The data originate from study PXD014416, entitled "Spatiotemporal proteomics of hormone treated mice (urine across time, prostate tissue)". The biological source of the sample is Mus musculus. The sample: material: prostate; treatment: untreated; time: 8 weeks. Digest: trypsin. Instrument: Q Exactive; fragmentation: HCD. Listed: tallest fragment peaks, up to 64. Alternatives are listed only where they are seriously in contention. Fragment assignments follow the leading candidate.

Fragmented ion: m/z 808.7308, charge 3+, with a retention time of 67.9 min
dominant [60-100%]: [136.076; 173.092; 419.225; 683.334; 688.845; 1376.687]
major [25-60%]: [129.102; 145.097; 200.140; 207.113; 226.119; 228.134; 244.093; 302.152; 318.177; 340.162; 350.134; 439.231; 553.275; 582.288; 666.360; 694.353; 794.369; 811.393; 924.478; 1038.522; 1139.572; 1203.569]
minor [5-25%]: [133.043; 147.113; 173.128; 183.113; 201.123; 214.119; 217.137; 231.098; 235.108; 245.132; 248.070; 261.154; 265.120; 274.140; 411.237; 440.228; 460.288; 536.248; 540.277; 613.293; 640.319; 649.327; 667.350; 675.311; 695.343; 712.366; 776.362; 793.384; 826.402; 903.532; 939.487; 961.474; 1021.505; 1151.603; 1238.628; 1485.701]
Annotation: 147.11 -> y1 +K, 261.15 -> y2 +N, 318.18 -> y3 +G, 419.23 -> y4 +T, 582.29 -> y5 +Y, 683.33 -> y6 +T, 811.39 -> y7 +Q, 924.48 -> y8 +L, 1038.52 -> y9 +N, 1151.60 -> y10 +L, 1238.63 -> y11 +S, 1485.70 -> y13 +SC[Carbamidomethyl], 173.09 -> b2 +TA, 274.14 -> b3 +T, 613.29 -> b6 +PQN, 712.37 -> b7 +V, 826.40 -> b8 +N, 939.49 -> b9 +I, 129.10 -> y1-H2O, 793.38 -> y7-H2O, 794.37 -> y7-NH3, 694.35 -> b7-H2O, 145.10 -> a2, 173.13 -> internal-IS-CO, 183.11 -> internal-IS-H2O, 200.14 -> internal-NI-CO, 201.12 -> internal-IS, 214.12 -> internal-NV, 226.12 -> internal-PQ, 228.13 -> internal-NI, 248.07 -> internal-SC[Carbamidomethyl], 265.12 -> internal-TY, 340.16 -> internal-PQN, 439.23 -> internal-PQNV, 553.28 -> internal-PQNVN, 666.36 -> internal-PQNVNI, 133.04 -> imm(C(cam)), 136.08 -> imm(Y)
Peptide: TATPQNVNISC[Carbamidomethyl]SLNLQTYTGNK, 99%
Modifications: carbamidomethylation on C11 | Calculated mass: 2423.1751 Da | Bond coverage: 17 of 21 | From protein: Protein-glutamine gamma-glutamyltransferase 4 (Tgm4, Q8BZH1)